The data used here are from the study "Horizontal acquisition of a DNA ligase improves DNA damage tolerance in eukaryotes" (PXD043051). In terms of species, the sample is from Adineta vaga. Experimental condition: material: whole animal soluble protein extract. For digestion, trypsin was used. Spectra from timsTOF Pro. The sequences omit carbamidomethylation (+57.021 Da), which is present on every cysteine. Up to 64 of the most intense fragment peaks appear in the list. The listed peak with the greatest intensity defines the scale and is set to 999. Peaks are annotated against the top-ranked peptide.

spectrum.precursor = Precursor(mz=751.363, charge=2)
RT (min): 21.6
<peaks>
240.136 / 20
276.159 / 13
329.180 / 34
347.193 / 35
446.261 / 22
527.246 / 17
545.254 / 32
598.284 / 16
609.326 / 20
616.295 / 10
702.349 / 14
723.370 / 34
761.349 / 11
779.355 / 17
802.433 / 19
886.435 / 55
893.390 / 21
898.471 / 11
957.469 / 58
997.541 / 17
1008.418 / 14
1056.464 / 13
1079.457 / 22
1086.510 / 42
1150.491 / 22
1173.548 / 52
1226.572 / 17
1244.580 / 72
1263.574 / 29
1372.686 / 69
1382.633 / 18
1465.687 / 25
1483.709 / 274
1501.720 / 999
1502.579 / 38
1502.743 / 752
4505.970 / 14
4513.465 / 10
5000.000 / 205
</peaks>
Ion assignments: y2 +EK at 276.159 | y3 +A at 347.193 | y4 +V at 446.261 | y5 +Y at 609.326 | y6 +N at 723.370 | y7 +Y at 886.435 | y8 +A at 957.469 | y9 +E at 1086.510 | y10 +S at 1173.548 | y11 +A at 1244.580 | y12 +K at 1372.686 | b3 +EKA at 329.180 | b5 +SE at 545.254 | b6 +A at 616.295 | b7 +Y at 779.355 | b8 +N at 893.390 | b9 +Y at 1056.464 | b11 +VA at 1226.572 | b2-18 at 240.136 | b5-18 at 527.246 | b6-18 at 598.284 | b7-18 at 761.349 | p at 1501.720
ID: EKASEAYNYVAEK, high
Calculated monoisotopic mass: 1500.7096 Da; Intensity explained: 53%; Backbone bonds with an ion: 11 of 12; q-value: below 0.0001; Order taken from the database: E12-K13